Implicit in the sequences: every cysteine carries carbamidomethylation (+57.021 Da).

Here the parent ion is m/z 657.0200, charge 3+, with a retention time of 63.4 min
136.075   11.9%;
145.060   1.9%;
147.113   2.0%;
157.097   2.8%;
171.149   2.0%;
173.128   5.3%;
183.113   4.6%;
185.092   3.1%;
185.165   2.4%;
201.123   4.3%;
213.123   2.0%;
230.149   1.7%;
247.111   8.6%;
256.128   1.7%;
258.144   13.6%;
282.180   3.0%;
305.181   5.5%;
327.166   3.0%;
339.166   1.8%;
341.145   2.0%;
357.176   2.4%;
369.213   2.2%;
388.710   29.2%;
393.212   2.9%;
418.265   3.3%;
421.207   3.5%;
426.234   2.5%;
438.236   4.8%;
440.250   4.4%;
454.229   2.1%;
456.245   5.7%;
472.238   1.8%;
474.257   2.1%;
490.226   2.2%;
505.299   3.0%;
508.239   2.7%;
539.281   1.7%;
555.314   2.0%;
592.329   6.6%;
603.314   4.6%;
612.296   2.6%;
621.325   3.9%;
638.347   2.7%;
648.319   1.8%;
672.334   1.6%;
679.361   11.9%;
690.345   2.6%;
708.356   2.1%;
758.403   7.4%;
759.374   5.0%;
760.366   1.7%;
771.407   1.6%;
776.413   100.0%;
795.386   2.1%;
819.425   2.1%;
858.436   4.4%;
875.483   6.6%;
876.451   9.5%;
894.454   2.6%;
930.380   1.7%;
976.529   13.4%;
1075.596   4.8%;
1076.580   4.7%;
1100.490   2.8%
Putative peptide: SGLYSLSSVVTVPSSSLGTK (secure, 99%)
Modifications: none
Elemental formula: C86H145N21O31
Matched intensity: 73%
Backbone bonds with an ion: 17 of 19
Protein match: Immunoglobulin heavy constant gamma 4 (IGHG4, P01861)
Organism: Homo sapiens
Order not fixed by the main ion series: S1-G2, G18-T19
Explained peaks: y(8) at 776.413 | y(8)^2 at 388.710 | b(3) at 258.144 | y(10) at 976.529 | y(7) at 679.361 | Imm-Y at 136.075 | b(9)-18 at 876.451 | y(8)-18 at 758.403 | y(6) at 592.329 | y(9) at 875.483 | y(3) at 305.181 | y(11) at 1075.596 | b(6)-18 at 603.314 | y(4)-17^2 at 201.123 | b(6) at 621.325 | b(4) at 421.207 | y(4) at 418.265 | internal PS at 185.092 | y(5) at 505.299 | a(4) at 393.212 | internal PS-28 at 157.097 | b(5) at 508.239 | b(9) at 894.454 | b(7)-18 at 690.345 | b(5)-18 at 490.226 | b(7) at 708.356 | b(8) at 795.386 | y(1) at 147.113 | b(2) at 145.060 | internal PSSSL at 472.238 | a(3) at 230.149

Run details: Source organism: Homo sapiens. Conditions of this sample: material: serum antibodies; clinical group: pemphigus; extract: desmoglein affinity-purified (bound) fraction; method: LC-MS/MS, Q Exactive Plus. Fragmentation used: HCD.